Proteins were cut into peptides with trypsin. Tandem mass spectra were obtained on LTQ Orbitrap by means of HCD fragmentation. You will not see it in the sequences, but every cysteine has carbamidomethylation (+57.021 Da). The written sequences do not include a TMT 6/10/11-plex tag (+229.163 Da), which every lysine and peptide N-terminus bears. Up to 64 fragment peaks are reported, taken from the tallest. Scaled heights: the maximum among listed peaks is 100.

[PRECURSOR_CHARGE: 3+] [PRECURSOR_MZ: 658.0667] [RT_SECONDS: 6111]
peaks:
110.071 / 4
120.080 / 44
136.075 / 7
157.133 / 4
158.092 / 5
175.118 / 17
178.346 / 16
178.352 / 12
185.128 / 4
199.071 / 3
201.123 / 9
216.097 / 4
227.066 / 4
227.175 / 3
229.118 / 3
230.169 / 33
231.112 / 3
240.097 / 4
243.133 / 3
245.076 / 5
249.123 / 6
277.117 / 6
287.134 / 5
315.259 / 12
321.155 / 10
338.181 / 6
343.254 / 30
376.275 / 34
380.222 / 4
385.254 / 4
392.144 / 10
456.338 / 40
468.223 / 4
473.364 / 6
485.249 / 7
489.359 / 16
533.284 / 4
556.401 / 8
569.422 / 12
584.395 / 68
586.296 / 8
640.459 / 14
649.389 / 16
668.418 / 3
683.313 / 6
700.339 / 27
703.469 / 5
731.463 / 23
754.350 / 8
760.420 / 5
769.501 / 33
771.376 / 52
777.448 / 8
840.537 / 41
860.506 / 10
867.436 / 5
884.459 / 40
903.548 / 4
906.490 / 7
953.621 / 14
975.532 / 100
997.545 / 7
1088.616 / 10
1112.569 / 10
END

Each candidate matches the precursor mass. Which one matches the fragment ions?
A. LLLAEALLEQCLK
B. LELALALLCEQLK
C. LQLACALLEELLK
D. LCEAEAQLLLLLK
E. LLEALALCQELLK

A - LLLAEALLEQCLK.

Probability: 99%
Peak identities:
840.537  b6
456.338  b2
376.275  y1
769.501  b5
230.169  intact tag
343.254  b1
649.389  y3
489.359  y2
953.621  b7
640.459  b4
315.259  a1
569.422  b3
777.448  y4
906.490  y5
760.420  y4-NH3